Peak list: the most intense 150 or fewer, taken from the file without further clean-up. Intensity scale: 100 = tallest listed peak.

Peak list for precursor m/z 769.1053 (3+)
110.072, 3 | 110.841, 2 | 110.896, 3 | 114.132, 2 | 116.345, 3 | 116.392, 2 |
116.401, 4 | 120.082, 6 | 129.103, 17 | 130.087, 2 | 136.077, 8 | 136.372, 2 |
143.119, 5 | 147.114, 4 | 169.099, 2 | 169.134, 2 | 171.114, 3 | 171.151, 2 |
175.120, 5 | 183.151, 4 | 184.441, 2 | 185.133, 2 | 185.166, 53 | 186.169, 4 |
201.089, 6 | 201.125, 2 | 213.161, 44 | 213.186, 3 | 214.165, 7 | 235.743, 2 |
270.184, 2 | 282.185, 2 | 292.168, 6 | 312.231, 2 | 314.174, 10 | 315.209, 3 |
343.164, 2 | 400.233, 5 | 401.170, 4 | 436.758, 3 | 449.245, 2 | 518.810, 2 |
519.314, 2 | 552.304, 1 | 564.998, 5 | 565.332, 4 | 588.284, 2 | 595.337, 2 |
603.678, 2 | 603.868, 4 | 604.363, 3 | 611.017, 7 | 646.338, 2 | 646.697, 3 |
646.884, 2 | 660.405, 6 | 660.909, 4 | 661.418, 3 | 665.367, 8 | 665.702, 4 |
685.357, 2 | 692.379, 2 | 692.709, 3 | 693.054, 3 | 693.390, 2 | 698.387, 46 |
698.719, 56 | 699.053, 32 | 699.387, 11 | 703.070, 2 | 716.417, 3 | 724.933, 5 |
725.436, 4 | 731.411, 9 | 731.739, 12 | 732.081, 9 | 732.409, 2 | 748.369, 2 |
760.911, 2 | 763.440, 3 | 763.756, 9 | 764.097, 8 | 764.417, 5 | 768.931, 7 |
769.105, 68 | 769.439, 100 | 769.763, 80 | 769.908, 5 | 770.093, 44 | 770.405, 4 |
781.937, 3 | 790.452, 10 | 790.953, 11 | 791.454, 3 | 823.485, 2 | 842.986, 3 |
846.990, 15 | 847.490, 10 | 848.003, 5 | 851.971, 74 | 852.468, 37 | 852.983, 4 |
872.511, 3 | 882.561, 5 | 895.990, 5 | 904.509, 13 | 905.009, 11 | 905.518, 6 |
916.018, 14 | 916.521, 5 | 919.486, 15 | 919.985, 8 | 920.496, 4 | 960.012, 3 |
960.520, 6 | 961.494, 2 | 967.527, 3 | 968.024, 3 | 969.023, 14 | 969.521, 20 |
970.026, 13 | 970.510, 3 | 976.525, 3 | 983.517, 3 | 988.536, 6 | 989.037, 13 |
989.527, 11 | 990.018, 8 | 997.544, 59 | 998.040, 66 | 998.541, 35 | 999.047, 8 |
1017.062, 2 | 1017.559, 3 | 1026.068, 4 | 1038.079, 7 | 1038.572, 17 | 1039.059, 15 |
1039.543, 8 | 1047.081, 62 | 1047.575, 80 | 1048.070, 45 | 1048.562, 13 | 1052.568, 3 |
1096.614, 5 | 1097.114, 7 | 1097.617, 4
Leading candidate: LVVGEDLMEIGIGRPLGRPGAR
Estimated confidence: confident, 99%
Other possibilities: nothing close
Mods: none
Molecular formula: C100H173N31O29S
Bond coverage: 14 of 21
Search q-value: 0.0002
Source protein: MBL fold metallo-hydrolase (C3Y92_06975, A0A4P6HIL1)
Measured neutral mass: 2304.294 Da
Residues the ladder does not order: G11-I12, G13-R14, P15-R18, P19-A21
Peak assignments: {"143.119": "IG-CO internal", "171.114": "IG internal", "175.120": "y1", "185.166": "a2", "186.169": "a2 iso1", "213.161": "b2", "214.165": "b2 iso1", "312.231": "b3", "400.233": "y4", "401.170": "VGED internal", "518.810": "y10²⁺", "519.314": "y10²⁺ iso1", "603.868": "y12²⁺", "660.405": "y13²⁺", "660.909": "y13²⁺ iso1", "665.367": "y19³⁺", "665.702": "y19³⁺ iso1", "698.387": "y20³⁺", "698.719": "y20³⁺ iso1", "699.053": "y20³⁺ iso2", "699.387": "y20³⁺ iso3", "716.417": "y14-NH3²⁺", "724.933": "y14²⁺", "725.436": "y14²⁺ iso1", "731.411": "y21³⁺", "731.739": "y21³⁺ iso1", "763.440": "prec-NH3³⁺", "769.105": "prec³⁺", "769.439": "prec³⁺ iso1", "781.937": "y15-NH3²⁺", "790.452": "y15²⁺", "790.953": "y15²⁺ iso1", "791.454": "y15²⁺ iso2", "823.485": "y8", "846.990": "y16²⁺", "847.490": "y16²⁺ iso1", "895.990": "y17-NH3²⁺", "904.509": "y17²⁺", "905.009": "y17²⁺ iso1", "905.518": "y17²⁺ iso2", "960.012": "y18-H2O²⁺", "960.520": "y18-NH3²⁺", "969.023": "y18²⁺", "969.521": "y18²⁺ iso1", "970.026": "y18²⁺ iso2", "988.536": "y19-H2O²⁺", "989.037": "y19-NH3²⁺", "997.544": "y19²⁺", "998.040": "y19²⁺ iso1", "998.541": "y19²⁺ iso2", "999.047": "y19²⁺ iso3", "1038.079": "y20-H2O²⁺", "1038.572": "y20-NH3²⁺", "1047.081": "y20²⁺", "1047.575": "y20²⁺ iso1", "1048.070": "y20²⁺ iso2", "1096.614": "y21²⁺", "1097.114": "y21²⁺ iso1", "1097.617": "y21²⁺ iso2"}

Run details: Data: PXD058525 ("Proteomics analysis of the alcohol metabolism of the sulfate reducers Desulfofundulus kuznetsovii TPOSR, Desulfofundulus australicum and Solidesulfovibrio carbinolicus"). Sample conditions: material: cells; genotype: wild type; treatment: electron donor: methanol; dose: 20 mM; medium: sulfate basal medium with cobalt and vitamin B12; time: mid-exponential phase. The proteins underwent trypsin digestion. Note that the data were acquired on Orbitrap Exploris 480 with HCD fragmentation.